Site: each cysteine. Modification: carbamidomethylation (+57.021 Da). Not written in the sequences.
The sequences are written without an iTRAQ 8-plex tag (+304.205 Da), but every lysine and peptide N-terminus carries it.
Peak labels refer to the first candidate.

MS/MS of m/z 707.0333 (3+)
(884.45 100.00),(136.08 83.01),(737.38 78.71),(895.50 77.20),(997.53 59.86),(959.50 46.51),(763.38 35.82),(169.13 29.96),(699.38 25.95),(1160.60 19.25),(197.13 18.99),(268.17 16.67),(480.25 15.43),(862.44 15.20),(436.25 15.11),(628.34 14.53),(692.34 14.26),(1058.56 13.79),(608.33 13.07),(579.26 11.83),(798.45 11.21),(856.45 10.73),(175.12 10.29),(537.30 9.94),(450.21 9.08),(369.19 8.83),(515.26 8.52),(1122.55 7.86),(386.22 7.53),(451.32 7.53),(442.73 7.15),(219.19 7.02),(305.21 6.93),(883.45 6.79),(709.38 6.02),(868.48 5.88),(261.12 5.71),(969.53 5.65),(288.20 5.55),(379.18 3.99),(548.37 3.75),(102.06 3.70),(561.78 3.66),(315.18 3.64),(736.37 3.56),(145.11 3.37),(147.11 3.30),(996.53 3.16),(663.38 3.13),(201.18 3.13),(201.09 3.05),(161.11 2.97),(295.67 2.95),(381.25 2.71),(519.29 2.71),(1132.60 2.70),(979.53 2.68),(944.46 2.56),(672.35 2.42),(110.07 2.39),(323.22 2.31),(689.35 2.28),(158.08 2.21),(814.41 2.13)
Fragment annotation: 884.45: b5, 136.08: immonium Y, 737.38: b4, 895.50: y9-CH4SO, 997.53: b6, 959.50: y9, 763.38: y7, 169.13: int PV-CO, 699.38: y7-CH4SO, 1160.60: b7, 197.13: int PV, 268.17: int PVA, 480.25: y9++, 862.44: y8, 436.25: b1, 628.34: y6-CH4SO, 692.34: y6, 1058.56: y10-CH4SO, 608.33: b3, 579.26: y5, 798.45: y8-CH4SO, 856.45: a5, 175.12: y1, 537.30: b2, 450.21: y4, 515.26: y5-CH4SO, 1122.55: y10, 386.22: y4-CH4SO, 305.21: cleaved tag, 261.12: int YP, 969.53: a6, 379.18: y3, 102.06: immonium E, 561.78: y10++, 315.18: y3-CH4SO, 201.09: int AE, 381.25: int PVAI, 519.29: b2-H2O, 1132.60: a7, 979.53: b6-H2O
Match: MTAEFIYPVAIEAGM[Oxidation]R (near certain, 99%)
Modified residues: oxidation on M15; Chemical formula: C88[13C]7H151N22[15N]O27S2; Error: -0.7 ppm; Explained intensity: 89%; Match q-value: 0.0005; From protein: Elongation factor Tu, chloroplastic (tufA, A0T0K6); Location: 374-389; Taxon: Phaeodactylum tricornutum; Order taken from the database: G14-M15

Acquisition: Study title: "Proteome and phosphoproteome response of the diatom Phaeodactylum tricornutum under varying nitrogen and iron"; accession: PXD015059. Biological source: Phaeodactylum tricornutum. The sample: material: cells. The digesting enzyme was trypsin. Data acquired on LTQ Orbitrap Velos.